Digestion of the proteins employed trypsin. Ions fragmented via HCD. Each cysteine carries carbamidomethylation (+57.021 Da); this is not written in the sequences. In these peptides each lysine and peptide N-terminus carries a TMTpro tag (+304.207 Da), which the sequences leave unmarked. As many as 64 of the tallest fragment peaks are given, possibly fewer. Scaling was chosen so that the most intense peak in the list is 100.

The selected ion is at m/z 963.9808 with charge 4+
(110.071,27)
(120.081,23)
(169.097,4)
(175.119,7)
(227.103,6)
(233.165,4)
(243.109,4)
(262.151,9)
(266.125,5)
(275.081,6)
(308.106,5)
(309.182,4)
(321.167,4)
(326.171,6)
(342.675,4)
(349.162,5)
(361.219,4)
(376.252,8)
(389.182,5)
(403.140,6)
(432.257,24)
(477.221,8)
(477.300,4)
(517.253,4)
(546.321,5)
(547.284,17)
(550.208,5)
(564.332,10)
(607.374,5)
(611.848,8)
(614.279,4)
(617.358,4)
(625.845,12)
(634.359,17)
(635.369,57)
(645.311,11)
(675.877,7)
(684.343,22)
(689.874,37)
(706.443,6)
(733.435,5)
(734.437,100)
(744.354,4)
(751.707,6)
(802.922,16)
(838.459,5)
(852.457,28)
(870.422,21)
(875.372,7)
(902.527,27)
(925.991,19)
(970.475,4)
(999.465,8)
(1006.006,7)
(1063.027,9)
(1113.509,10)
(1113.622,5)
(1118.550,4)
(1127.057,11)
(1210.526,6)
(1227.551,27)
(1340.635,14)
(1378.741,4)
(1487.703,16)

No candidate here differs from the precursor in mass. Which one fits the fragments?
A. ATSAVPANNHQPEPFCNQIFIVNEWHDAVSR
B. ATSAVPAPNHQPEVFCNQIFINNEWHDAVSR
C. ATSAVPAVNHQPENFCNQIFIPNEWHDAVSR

B (ATSAVPAPNHQPEVFCNQIFINNEWHDAVSR).

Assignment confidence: 0.99
Interpreted peaks: y1 175.119; y2 262.151; y3 361.219; y4 432.257; y5 547.284; y6 684.343; y6++ 342.675; y7 870.422; y8 999.465; y9 1113.509; y10 1227.551; y10++ 614.279; y11 1340.635; y12 1487.703; y12++ 744.354; b1 376.252; b2 477.300; b3 564.332; b4 635.369; b5 734.437; b7 902.527; b9 1113.622; b10++ 625.845; b11 1378.741; b11++ 689.874; b13++ 802.922; b14++ 852.457; b15++ 925.991; b16++ 1006.006; b17++ 1063.027; b18++ 1127.057; y10-NH3 1210.526; b3-H2O 546.321; b4-H2O 617.358; b18-NH3++ 1118.550; a4 607.374; a5 706.443; internal PA 169.097; internal PE 227.103; internal NQ 243.109; internal HQ 266.125; internal CN 275.081; internal FC 308.106; internal PEV 326.171; internal PNH 349.162; internal CNQ 403.140; internal PNHQ 477.221; internal PAPNH 517.253; internal FCNQ 550.208; internal PAPNHQ 645.311; immonium H 110.071; immonium F 120.081